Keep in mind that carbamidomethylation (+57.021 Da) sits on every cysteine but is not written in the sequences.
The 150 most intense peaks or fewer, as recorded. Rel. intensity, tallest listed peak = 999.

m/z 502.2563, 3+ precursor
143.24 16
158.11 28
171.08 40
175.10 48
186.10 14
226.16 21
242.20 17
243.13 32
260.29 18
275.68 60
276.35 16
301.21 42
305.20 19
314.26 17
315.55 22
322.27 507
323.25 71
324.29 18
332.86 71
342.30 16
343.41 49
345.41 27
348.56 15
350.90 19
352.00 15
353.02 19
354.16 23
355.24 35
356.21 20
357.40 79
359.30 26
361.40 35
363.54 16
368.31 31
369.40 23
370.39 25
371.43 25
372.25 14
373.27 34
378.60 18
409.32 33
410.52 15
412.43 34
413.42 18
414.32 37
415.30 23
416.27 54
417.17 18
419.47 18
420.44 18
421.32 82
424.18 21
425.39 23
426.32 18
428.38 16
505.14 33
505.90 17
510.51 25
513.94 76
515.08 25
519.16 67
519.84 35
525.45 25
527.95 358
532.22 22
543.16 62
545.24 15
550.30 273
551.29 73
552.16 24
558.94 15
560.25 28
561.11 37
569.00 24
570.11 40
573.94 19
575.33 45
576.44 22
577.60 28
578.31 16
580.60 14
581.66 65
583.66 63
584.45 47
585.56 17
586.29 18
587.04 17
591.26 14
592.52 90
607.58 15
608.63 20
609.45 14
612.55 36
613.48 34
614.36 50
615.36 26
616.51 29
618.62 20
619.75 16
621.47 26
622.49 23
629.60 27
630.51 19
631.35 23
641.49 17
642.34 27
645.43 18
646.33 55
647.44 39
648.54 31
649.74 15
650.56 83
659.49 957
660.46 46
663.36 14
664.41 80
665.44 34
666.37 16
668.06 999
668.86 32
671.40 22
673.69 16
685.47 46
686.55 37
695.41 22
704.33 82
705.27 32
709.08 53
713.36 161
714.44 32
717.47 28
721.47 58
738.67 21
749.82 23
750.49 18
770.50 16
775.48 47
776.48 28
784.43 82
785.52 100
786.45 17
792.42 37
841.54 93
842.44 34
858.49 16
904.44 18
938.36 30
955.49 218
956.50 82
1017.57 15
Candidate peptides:
  AVYHLEAGNVEFR (99%)
Theoretical neutral mass: 1503.7470 Da | Error: +0.0 ppm | Intensity explained: 44% | Bond coverage: 8 of 12 | Source protein: carbonic anhydrase (B9G79_10310, A0A1Z3N931) | Protein positions: 237-249 | Organism: Bdellovibrio bacteriovorus | Observed mass: 1503.747 Da
Peaks accounted for: b2 171.08, y1 175.10, y2 322.27, b8^2 421.32, b10^2 527.95, y4 550.30, y4 M+1 551.29, b11^2 592.52, y5-H2O 646.33, y5 664.41, y5 M+1 665.44, y11^2 668.06, y6-NH3 704.33, y6-NH3 M+1 705.27, b6 713.36, b6 M+1 714.44, y6 721.47, b7 784.43, y7 792.42, b8 841.54, b8 M+1 842.44, b9 955.49, b9 M+1 956.50

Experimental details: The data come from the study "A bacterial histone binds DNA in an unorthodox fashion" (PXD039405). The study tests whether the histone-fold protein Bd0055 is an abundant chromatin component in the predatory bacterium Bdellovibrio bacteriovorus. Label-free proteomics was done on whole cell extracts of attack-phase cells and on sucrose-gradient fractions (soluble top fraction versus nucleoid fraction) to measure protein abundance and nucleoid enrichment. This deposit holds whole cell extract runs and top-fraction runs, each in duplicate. Experimental condition: organism: Bdellovibrio bacteriovorus; material: cells; extract: sucrose gradient top fraction (soluble cytosolic proteins); method: LTQ Orbitrap Velos, CID, 120 min stepped gradient. The proteins were cleaved with trypsin. Fragmentation | CID. MS2 resolution: low (0.5 m/z tolerance).